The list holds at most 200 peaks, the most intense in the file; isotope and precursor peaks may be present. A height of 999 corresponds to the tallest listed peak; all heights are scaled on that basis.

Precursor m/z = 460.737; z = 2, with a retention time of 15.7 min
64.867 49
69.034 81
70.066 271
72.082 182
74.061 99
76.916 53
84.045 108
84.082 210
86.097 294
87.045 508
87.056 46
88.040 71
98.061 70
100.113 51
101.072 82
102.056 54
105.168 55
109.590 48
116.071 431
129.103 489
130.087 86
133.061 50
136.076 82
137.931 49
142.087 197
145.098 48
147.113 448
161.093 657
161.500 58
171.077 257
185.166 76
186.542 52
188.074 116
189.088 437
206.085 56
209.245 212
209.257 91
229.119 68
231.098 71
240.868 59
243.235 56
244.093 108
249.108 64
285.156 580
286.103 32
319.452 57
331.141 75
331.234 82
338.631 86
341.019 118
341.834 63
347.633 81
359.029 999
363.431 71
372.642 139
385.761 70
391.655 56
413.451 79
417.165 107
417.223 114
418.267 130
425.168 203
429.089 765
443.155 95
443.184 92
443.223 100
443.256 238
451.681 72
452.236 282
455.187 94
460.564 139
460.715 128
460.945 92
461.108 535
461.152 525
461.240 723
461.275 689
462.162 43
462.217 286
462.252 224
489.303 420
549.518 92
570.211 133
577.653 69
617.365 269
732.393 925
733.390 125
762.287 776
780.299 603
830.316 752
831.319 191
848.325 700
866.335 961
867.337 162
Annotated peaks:
147.113	y1 +K
331.234	y3 +AI
418.267	y4 +S
489.303	y5 +A
617.365	y6 +Q
732.393	y7 +D
417.223	y8++ +T
189.088	b2 +ST
129.103	y1-H2O
130.087	y1-NH3
171.077	b2-H2O
286.103	b3-H2O
161.093	a2
74.061	T immonium
84.045	Q-NH3 immonium
84.082	K-NH3 immonium
86.097	L/I immonium
88.040	D immonium
101.072	Q immonium
733.390	y7 M+1
Hits: {"STDQASAIK": "99%"}
PTMs: none
Molecular formula: C37H65N11O16
Calculated mass: 919.4611 Da
Matched intensity: 25%
Bond coverage: 7 of 8
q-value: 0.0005
From protein: E3 ubiquitin-protein ligase UBR4 (UBR4, Q5T4S7)
Observed mass: 919.459 Da

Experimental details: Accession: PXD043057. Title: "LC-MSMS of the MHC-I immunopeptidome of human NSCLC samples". Sample from Homo sapiens. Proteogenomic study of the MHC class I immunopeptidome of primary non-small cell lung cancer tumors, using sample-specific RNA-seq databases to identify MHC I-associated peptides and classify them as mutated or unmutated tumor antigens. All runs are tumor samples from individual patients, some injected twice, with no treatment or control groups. Sample conditions: material: lung tumor tissue; clinical group: non-small cell lung carcinoma; extract: MHC class I immunoprecipitation (W6/32), eluted peptides. No digest: the peptides were measured without adding a protease. The data come from orbitrap.